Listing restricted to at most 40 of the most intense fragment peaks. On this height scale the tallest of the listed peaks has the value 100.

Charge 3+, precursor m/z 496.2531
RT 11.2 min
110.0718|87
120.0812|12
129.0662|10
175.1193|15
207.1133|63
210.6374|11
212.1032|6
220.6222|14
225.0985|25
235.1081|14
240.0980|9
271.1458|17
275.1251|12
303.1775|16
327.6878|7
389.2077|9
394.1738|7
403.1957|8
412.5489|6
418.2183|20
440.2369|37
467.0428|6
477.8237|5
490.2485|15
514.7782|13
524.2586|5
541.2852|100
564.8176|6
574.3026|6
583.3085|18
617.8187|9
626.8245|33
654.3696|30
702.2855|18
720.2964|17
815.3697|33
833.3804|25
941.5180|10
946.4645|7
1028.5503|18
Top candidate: SFSHSSSLITHQR (confidence 99%)
Calculated monoisotopic mass: 1485.7324 Da; Precursor mass error: +3.4 ppm; Explained intensity: 89%; Bonds covered: 10 of 12; Measured neutral mass: 1485.737 Da
Assignments: y4 at 541.2852 | immonium H at 110.0718 | a2 at 207.1133 | y3 at 440.2369 | b8-H2O at 815.3697 | y11++ at 626.8245 | y5 at 654.3696 | int SH at 225.0985 | b8 at 833.3804 | y11+++ at 418.2183 | y10++ at 583.3085 | y9 at 1028.5503 | b7-H2O at 702.2855 | b7 at 720.2964 | y4++ at 271.1458 | y2 at 303.1775 | y1 at 175.1193 | precursor-H2O+++ at 490.2485 | b2 at 235.1081 | y3++ at 220.6222 | y9++ at 514.7782 | immonium F at 120.0812 | y8 at 941.5180 | y10+++ at 389.2077 | y11-H2O++ at 617.8187 | y5++ at 327.6878 | b9 at 946.4645 | y10-H2O++ at 574.3026 | b10++ at 524.2586

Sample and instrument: organism=Homo sapiens. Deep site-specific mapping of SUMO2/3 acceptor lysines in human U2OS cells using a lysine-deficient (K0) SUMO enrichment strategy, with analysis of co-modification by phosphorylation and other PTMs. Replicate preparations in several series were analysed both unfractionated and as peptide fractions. The sample: strain: U2OS; material: cells; method: Q Exactive HF; fraction: F5. The proteins underwent trypsin digestion. Fragmentation = HCD.